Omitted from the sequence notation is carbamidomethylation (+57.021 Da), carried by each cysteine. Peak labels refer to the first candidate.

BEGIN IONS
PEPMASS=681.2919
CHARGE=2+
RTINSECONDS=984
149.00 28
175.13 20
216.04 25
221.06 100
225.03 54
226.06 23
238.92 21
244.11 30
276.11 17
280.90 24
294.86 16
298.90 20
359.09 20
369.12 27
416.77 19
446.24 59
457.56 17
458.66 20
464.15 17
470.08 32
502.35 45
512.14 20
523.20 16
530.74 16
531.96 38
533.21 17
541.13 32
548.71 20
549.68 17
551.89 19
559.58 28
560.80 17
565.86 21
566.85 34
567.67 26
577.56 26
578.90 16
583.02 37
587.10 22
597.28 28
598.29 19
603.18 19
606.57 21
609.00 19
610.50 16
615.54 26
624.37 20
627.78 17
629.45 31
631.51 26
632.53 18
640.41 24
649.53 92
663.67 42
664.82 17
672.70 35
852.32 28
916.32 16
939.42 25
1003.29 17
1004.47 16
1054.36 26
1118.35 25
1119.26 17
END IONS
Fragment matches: y1 at 175.13, y2 at 276.11, y9 at 1003.29, y9++ at 502.35, y10 at 1118.35, y11++ at 624.37, b2 at 244.11, b3 at 359.09, a2 at 216.04, y4 or b4 at 446.24, y8++ or b8++ at 458.66, b8 or y8 at 916.32, prec-H2O++ at 672.70, y10 isotope at 1119.26
Candidates:
* NEDSGEM(ox)HGLTR 99%
Mods: oxidation on M7 | Formula: C52H84N18O23S | Cleavages seen: 5 of 11 | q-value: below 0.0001 | Protein: Threonine--tRNA ligase (thrS, D6GSX3) | Observed mass: 1360.569 Da

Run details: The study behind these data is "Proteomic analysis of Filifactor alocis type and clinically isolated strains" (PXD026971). Organism(s): Filifactor alocis. Conditions of this sample: material: cells; medium: fastidious anaerobe agar; time: 3 days; extract: tryptic digest (PreOmics iST). Proteolytic enzyme: trypsin. Mass spectrometer: Orbitrap Fusion. Fragmentation method: HCD. Fragment masses are of low resolution, good to about 0.5 m/z.